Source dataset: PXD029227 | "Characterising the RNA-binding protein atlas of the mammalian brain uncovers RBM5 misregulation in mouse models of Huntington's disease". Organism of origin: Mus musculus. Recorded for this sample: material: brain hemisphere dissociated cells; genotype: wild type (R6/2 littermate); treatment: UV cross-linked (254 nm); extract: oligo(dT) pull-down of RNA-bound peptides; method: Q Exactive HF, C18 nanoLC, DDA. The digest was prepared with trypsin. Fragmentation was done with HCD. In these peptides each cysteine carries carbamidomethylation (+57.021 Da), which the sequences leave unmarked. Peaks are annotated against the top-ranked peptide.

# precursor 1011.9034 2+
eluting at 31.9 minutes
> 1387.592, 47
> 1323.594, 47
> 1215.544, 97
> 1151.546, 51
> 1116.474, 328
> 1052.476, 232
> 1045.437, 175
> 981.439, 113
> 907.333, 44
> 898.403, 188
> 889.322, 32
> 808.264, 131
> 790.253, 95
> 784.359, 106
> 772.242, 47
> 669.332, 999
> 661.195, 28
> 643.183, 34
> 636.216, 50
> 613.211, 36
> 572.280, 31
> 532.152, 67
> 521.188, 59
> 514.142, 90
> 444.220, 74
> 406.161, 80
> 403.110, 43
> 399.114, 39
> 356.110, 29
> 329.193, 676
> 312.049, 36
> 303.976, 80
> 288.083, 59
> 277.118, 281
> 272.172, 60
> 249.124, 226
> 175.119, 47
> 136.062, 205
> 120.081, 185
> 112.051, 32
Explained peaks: y1 +R (175.119) | y2 +P (272.172) | y3 +G (329.193) | y4 +D (444.220) | y5 +Q (572.280) | y6 +P (669.332) | y7 +D (784.359) | y8 +N (898.403) | y9 +M(ox) (1045.437) | y10 +A (1116.474) | y11 +V (1215.544) | y13 +GD (1387.592) | b2 +FE (277.118) | b3 +E (406.161) | b4 +D (521.188) | b5 +D (636.216) | b7 +GD (808.264) | b8 +V (907.333) | y9-CH4SO (981.439) | y10-CH4SO (1052.476) | y11-CH4SO (1151.546) | y13-CH4SO (1323.594) | b7-H2O (790.253) | b8-H2O (889.322) | a2 (249.124) | internal-DDG (288.083) | internal-DDGD (403.110) | imm. F (120.081)
Ranking:
- FEEDDGDVAM(ox)NDPQDGPR (almost certain)
Chemical formula: C81H119N23O36S
Protein match: Nuclear RNA export factor 1 (Nxf1, Q99JX7)
Protein positions: 51-68
Protein's organism: Mus musculus
Stretches of unproven order: F1-E2, G6-D7